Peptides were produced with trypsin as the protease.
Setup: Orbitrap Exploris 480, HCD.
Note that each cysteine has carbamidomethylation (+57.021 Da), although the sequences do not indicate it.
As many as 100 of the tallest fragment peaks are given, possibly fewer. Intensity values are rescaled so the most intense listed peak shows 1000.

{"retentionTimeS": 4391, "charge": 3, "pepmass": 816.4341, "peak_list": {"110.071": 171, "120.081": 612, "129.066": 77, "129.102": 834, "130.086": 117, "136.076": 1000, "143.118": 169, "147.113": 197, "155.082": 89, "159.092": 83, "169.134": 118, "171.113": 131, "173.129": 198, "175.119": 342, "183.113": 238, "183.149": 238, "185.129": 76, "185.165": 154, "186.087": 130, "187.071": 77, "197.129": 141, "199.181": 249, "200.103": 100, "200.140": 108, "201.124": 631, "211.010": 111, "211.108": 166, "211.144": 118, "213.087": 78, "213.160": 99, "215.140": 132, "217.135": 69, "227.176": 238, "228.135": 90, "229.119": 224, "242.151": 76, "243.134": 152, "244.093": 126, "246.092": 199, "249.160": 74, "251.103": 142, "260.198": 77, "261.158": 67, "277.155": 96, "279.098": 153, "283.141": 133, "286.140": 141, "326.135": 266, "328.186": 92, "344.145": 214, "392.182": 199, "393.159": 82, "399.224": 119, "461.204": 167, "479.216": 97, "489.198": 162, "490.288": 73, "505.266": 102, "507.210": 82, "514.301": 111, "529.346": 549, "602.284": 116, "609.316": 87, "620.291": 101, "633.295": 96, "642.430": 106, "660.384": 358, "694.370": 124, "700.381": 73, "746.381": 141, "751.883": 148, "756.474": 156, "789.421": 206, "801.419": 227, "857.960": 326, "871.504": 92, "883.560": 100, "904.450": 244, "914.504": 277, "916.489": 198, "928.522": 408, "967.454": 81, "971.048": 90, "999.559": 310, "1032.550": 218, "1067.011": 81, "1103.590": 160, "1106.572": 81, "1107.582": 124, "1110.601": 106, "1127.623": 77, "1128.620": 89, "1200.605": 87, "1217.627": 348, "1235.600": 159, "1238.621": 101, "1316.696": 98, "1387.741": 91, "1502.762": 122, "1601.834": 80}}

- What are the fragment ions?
  175.119 -> y1, 660.384 -> y6, 789.421 -> y7, 904.450 -> y8, 1032.550 -> y9, 1103.590 -> y10, 1217.627 -> y11, 609.316 -> y11++, 1316.696 -> y12, 1387.741 -> y13, 694.370 -> y13++, 1502.762 -> y14, 751.883 -> y14++, 1601.834 -> y15, 801.419 -> y15++, 857.960 -> y16++, 914.504 -> y17++, 971.048 -> y18++, 229.119 -> b2, 344.145 -> b3, 507.210 -> b4, 620.291 -> b5, 1200.605 -> y11-NH3, 211.108 -> b2-H2O, 326.135 -> b3-H2O, 489.198 -> b4-H2O, 602.284 -> b5-H2O, 201.124 -> a2, 479.216 -> a4, 129.066 -> internal-GA, 143.118 -> internal-AV-CO, 155.082 -> internal-PG, 171.113 -> internal-AV, 185.129 -> internal-AI, 185.165 -> internal-IV-CO, 186.087 -> internal-NA, 187.071 -> internal-DA, 199.181 -> internal-LI-CO, 200.140 -> internal-AK, 213.160 -> internal-IV, 227.176 -> internal-LI, 242.151 -> internal-GAI, 249.160 -> internal-YL-CO, 251.103 -> internal-DY-CO, 261.158 -> internal-IF, 277.155 -> internal-YL, 279.098 -> internal-DY, 286.140 -> internal-VDA, 328.186 -> internal-IVD, 392.182 -> internal-DYL, 399.224 -> internal-IVDA, 505.266 -> internal-DYLI, 120.081 -> F immonium, 136.076 -> Y immonium

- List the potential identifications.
  EVDYLIIVDAVNAKDEPGAIFR (confident)